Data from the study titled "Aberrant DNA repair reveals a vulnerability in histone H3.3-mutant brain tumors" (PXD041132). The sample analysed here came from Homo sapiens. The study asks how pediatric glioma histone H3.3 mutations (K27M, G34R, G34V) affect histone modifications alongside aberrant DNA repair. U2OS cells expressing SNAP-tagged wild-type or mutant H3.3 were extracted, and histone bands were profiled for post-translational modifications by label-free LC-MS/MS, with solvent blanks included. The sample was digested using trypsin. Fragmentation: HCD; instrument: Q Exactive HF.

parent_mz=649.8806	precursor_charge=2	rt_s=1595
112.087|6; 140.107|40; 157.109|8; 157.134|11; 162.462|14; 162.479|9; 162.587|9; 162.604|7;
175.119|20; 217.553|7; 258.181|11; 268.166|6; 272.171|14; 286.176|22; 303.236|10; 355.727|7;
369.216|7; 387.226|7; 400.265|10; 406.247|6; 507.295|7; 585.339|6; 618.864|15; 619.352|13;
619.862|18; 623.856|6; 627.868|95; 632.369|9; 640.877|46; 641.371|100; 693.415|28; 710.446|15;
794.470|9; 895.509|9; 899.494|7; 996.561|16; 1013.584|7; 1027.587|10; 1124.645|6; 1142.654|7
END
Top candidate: K(+56.03)TTTTPGRKPR
Conf.: uncertain
Lower-ranked matches: (+56.03)-KTTTTPGRKPR - outside chance
The fragments leave the site open.
Assignments for the first candidate: {"y1": 175.119, "y2": 272.171, "y3": 400.265, "y6": 710.446, "y6++": 355.727, "y7++": 406.247, "y9": 1013.584, "y9++": 507.295, "b2": 286.176, "b3": 387.226, "b8": 899.494, "b9": 1027.587, "b10": 1124.645, "y1-H2O": 157.109, "y6-NH3": 693.415, "y7-NH3": 794.470, "y8-NH3": 895.509, "y9-NH3": 996.561, "b2-H2O": 268.166, "b3-H2O": 369.216, "a1": 157.134, "a2": 258.181, "precursor-H2O++": 640.877, "precursor-NH3++": 641.371, "imm. R-NH3": 112.087}